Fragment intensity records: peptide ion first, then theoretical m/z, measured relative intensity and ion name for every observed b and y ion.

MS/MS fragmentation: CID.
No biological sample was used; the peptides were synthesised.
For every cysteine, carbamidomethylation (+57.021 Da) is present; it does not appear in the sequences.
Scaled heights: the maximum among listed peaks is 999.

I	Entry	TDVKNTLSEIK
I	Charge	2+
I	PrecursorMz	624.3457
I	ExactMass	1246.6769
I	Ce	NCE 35
mass/charge norm. int.  Annotation
-----------------------------------
217.082     27          b2
260.197     87          y2
279.648     1           b5²⁺
295.181     1           y5²⁺
316.150     20          b3
330.172     3           b6²⁺
386.714     2           b7²⁺
389.239     11          y3
402.727     1           y7²⁺
430.230     2           b8²⁺
444.245     10          b4
466.774     102         y8²⁺
476.271     66          y4
494.751     12          b9²⁺
516.308     999         y9²⁺
551.293     4           b10²⁺
558.288     26          b5
573.822     37          y10²⁺
589.356     35          y5
659.336     12          b6
690.403     79          y6
772.420     49          b7
804.446     377         y7
859.452     11          b8
932.541     126         y8
988.495     112         b9
1031.609    26          y9
1101.579    51          b10
1146.636    2           y10

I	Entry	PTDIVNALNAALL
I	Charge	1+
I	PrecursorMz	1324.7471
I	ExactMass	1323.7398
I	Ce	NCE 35
mass/charge norm. int.  Annotation
-----------------------------------
387.260     2           y4
427.219     21          b4
501.303     3           y5
526.287     49          b5
614.387     6           y6
640.330     62          b6
685.424     4           y7
711.367     124         b7
799.467     34          y8
824.451     149         b8
898.536     13          y9
938.494     103         b9
1009.531    418         b10
1011.620    11          y10
1080.568    553         b11
1126.647    3           y11
1193.652    999         b12
1227.694    7           y12

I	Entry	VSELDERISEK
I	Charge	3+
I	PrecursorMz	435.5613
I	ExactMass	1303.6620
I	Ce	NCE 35
mass/charge norm. int.  Annotation
-----------------------------------
147.113     6           y1
187.108     86          b2
238.639     1           y4²⁺
316.150     7           b3
316.690     22          y5²⁺
363.187     4           y3
381.211     542         y6²⁺
415.206     7           b7²⁺
429.234     105         b4
476.271     3           y4
495.267     116         y8²⁺
544.261     121         b5
559.788     588         y9²⁺
603.304     999         y10²⁺
632.373     2           y5
673.304     1           b6
761.415     3           y6
876.442     1           y7
942.489     1           b8

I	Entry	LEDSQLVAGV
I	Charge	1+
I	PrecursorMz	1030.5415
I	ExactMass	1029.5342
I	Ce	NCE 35
mass/charge norm. int.  Annotation
-----------------------------------
345.213     4           y4
358.161     30          b3
445.193     20          b4
458.297     26          y5
573.251     101         b5
586.356     16          y6
673.388     17          y7
686.336     277         b6
785.404     917         b7
788.415     10          y8
856.441     999         b8
913.463     404         b9
917.457     2           y9

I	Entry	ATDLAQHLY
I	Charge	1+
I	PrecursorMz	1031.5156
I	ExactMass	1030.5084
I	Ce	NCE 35
mass/charge norm. int.  Annotation
-----------------------------------
288.119     1           b3
295.165     3           y2
401.203     6           b4
432.224     107         y3
472.240     17          b5
560.283     28          y4
600.299     25          b6
631.320     35          y5
737.358     388         b7
744.404     97          y6
850.442     999         b8
859.431     31          y7
960.479     4           y8

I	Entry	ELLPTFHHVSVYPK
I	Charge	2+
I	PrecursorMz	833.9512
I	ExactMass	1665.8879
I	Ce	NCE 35
mass/charge norm. int.  Annotation
-----------------------------------
243.134     51          b2
244.166     153         y2
356.218     73          b3
407.229     348         y3
415.232     16          y7²⁺
453.271     15          b4
488.256     18          b8²⁺
506.297     46          y4
554.318     39          b5
557.296     95          y9²⁺
581.306     41          b10²⁺
593.329     281         y5
607.819     65          y10²⁺
692.398     181         y6
701.387     150         b6
712.888     999         y12²⁺
838.446     20          b7
966.516     441         y8
975.505     176         b8
1074.573    187         b9
1113.584    159         y9
1161.605    39          b10
1214.632    82          y10
1260.674    213         b11
1311.684    631         y11
1423.737    507         b12
1424.769    408         y12
1520.790    172         b13
1537.853    3           y13

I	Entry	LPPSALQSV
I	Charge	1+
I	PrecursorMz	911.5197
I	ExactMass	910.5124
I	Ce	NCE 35
mass/charge norm. int.  Annotation
-----------------------------------
308.197     9           b3
333.177     12          y3
395.229     26          b4
446.261     31          y4
466.266     378         b5
517.298     52          y5
579.350     589         b6
604.330     4           y6
701.383     428         y7
707.409     999         b7
794.441     408         b8
798.436     757         y8

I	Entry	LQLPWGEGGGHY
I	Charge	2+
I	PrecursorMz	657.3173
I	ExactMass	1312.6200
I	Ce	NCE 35
mass/charge norm. int.  Annotation
-----------------------------------
242.150     217         b2
310.127     5           y6²⁺
319.140     1           y2
355.234     234         b3
376.162     3           y3
431.678     8           y8²⁺
433.183     9           y4
452.287     7           b4
480.204     26          y9²⁺
490.204     53          y5
536.746     241         y10²⁺
566.780     33          b11²⁺
600.775     26          y11²⁺
619.247     23          y6
638.366     39          b5
676.269     61          y7
695.388     13          b6
824.430     43          b7
862.348     43          y8
881.452     7           b8
938.473     3           b9
959.401     999         y9
995.495     2           b10
1072.485    388         y10
1132.553    3           b11

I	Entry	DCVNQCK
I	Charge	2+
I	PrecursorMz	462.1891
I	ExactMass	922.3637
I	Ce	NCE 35
mass/charge norm. int.  Annotation
-----------------------------------
147.113     74          y1
275.126     31          y4²⁺
276.065     655         b2
307.143     316         y2
324.660     32          y5²⁺
375.133     300         b3
404.676     394         y6²⁺
435.202     353         y3
549.245     932         y4
617.235     63          b5
648.313     999         y5
777.265     61          b6

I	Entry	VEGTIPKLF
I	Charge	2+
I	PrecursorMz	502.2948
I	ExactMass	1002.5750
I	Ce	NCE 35
mass/charge norm. int.  Annotation
-----------------------------------
166.086     71          y1
229.118     410         b2
279.170     41          y2
286.140     55          b3
309.205     2           y5²⁺
363.213     12          b7²⁺
387.187     103         b4
388.239     19          y7²⁺
407.265     46          y3
419.755     48          b8²⁺
452.761     32          y8²⁺
597.324     6           b6
617.402     195         y5
718.450     54          y6
725.419     30          b7
775.471     999         y7
838.503     165         b8
904.514     40          y8

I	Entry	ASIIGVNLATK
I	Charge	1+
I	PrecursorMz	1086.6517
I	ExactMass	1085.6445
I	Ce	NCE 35
mass/charge norm. int.  Annotation
-----------------------------------
319.198     36          y3
385.245     41          b4
432.282     212         y4
442.266     70          b5
541.334     79          b6
546.325     833         y5
645.393     188         y6
655.377     134         b7
702.414     999         y7
768.461     561         b8
815.499     717         y8
839.499     212         b9
928.583     232         y9
940.546     188         b10
1015.615    49          y10

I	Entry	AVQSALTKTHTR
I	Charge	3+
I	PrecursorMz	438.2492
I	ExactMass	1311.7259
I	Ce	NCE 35
mass/charge norm. int.  Annotation
-----------------------------------
171.113     63          b2
175.119     4           y1
207.116     1           y3²⁺
257.640     3           y4²⁺
276.167     5           y2
299.171     18          b3
321.688     5           y5²⁺
372.212     15          y6²⁺
386.203     5           b4
400.237     4           b8²⁺
413.226     21          y3
428.754     39          y7²⁺
450.761     2           b9²⁺
457.241     3           b5
464.272     41          y8²⁺
507.788     282         y9²⁺
514.273     17          y4
519.291     23          b10²⁺
570.325     4           b6
571.817     999         y10²⁺
621.352     11          y11²⁺
642.368     3           y5
671.372     2           b7
743.416     3           y6
799.467     1           b8
856.500     1           y7
900.515     1           b9
927.537     1           y8
1014.569    1           y9

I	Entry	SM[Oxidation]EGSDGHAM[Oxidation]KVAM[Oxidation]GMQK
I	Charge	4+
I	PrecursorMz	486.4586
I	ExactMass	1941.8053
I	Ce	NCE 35
mass/charge norm. int.  Annotation
-----------------------------------
138.089     2           y2²⁺
147.113     5           y1
232.120     6           y4²⁺
235.075     144         b2
275.171     17          y2
303.495     3           y8³⁺
305.638     5           y5²⁺
341.157     9           y6²⁺
352.506     3           y9³⁺
364.117     56          b3
376.185     5           y10³⁺
406.212     7           y3
409.143     36          b8²⁺
421.139     30          b4
421.510     27          b12³⁺
421.872     27          y11³⁺
440.879     614         y12³⁺
444.661     15          b9²⁺
445.189     13          b13³⁺
454.738     34          y8²⁺
463.233     21          y4
479.221     34          y13³⁺
508.171     69          b5
508.232     69          y14³⁺
518.179     3           b10²⁺
570.253     999         y16³⁺
582.226     167         b11²⁺
599.574     33          b17³⁺
610.269     10          y5
619.265     83          y17³⁺
623.198     64          b6
632.304     28          y11²⁺
667.279     2           b13²⁺
680.219     16          b7
681.306     17          y6
718.328     23          y13²⁺
740.797     1           b14²⁺
761.844     8           y14²⁺
769.308     3           b15²⁺
780.374     1           y7
790.355     12          y15²⁺
817.278     1           b8
834.828     2           b16²⁺
854.876     4           y16²⁺
898.857     1           b17²⁺

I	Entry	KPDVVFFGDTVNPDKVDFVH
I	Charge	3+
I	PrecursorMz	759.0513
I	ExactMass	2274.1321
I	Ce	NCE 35
mass/charge norm. int.  Annotation
-----------------------------------
226.155     41          b2
255.145     31          y2
259.124     2           y4²⁺
270.163     2           b5²⁺
341.182     51          b3
372.706     56          y6²⁺
402.214     97          y3
417.231     3           b7²⁺
430.219     11          y7²⁺
440.250     72          b4
478.745     113         y8²⁺
503.256     9           b9²⁺
517.241     69          y4
535.767     119         y9²⁺
539.319     111         b5
553.779     45          b10²⁺
585.301     53          y10²⁺
603.314     21          b11²⁺
616.309     85          y5
635.825     242         y11²⁺
660.335     35          b12²⁺
686.387     107         b6
693.338     20          y12²⁺
708.862     13          b13²⁺
721.849     115         y13²⁺
744.404     88          y6
766.375     17          b14²⁺
795.383     125         y14²⁺
830.422     17          b15²⁺
833.456     97          b7
859.431     56          y7
868.918     291         y15²⁺
879.957     43          b16²⁺
890.477     31          b8
918.452     283         y16²⁺
937.470     352         b17²⁺
956.484     374         y8
967.986     314         y17²⁺
1005.504    180         b9
1011.004    202         b18²⁺
1025.500    490         y18²⁺
1060.539    999         b19²⁺
1070.526    231         y9
1074.026    588         y19²⁺
1106.552    105         b10
1169.595    28          y10
1205.620    156         b11
1270.643    22          y11
1319.663    173         b12
1385.670    7           y12
1416.716    5           b13
1442.691    11          y13
1531.743    34          b14
1589.759    5           y14
1659.838    2           b15
1736.828    2           y15
1758.906    1           b16
1835.896    1           y16
1934.965    1           y17